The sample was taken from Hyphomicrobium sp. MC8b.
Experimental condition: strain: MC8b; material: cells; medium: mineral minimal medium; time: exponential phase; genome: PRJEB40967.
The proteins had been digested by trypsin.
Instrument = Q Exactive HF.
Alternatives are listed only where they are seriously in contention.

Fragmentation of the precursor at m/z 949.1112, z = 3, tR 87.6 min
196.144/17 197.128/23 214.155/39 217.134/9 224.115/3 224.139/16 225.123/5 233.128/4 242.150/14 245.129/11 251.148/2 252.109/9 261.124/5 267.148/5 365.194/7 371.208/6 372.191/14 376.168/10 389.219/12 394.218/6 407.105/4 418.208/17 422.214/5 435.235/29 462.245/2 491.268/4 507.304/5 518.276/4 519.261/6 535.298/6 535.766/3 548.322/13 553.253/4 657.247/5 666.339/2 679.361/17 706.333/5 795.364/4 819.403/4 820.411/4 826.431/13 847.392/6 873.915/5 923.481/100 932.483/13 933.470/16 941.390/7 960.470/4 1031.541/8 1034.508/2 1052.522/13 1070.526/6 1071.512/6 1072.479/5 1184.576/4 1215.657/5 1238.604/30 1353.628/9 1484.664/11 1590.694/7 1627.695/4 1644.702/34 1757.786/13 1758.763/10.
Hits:
1. QLFFMGINHIC[Carbamidomethyl]MDWEPFMLPYR (0.99)
Chemical formula: C133H189N31O31S4
Calculated monoisotopic mass: 2844.3049 Da
Precursor error: +2.4 ppm
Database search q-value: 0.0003
Fragment matches: y3+ = 435.235, y4+ = 548.322, y5+ = 679.361, y6+ = 826.431, y7+ = 923.481, y7++ = 462.245, y8+ = 1052.522, y9+ = 1238.604, y10+ = 1353.628, y11+ = 1484.664, y12+ = 1644.702, y13+ = 1757.786, b2+ = 242.150, b3+ = 389.219, y3-NH3+ = 418.208, y8-H2O+ = 1034.508, b2-H2O+ = 224.139, b2-NH3+ = 225.123, b3-H2O+ = 371.208, b3-NH3+ = 372.191, b4-H2O+ = 518.276, b4-NH3+ = 519.261, b6-H2O+ = 706.333, b7-NH3+ = 820.411, b8-H2O+ = 933.470, b9-H2O+ = 1070.526, b9-NH3+ = 1071.512, b9-H2O++ = 535.766, b13-NH3+ = 1590.694, b13-H2O++ = 795.364, a2+ = 214.155, int PF-CO = 217.134, int NH-CO = 224.115, int PY-CO = 233.128, int PF = 245.129, int HI = 251.148, int NH = 252.109, int PY = 261.124, int INH = 365.194, int PFM = 376.168, int C[Carbamidomethyl]MD = 407.105, int GINH = 422.214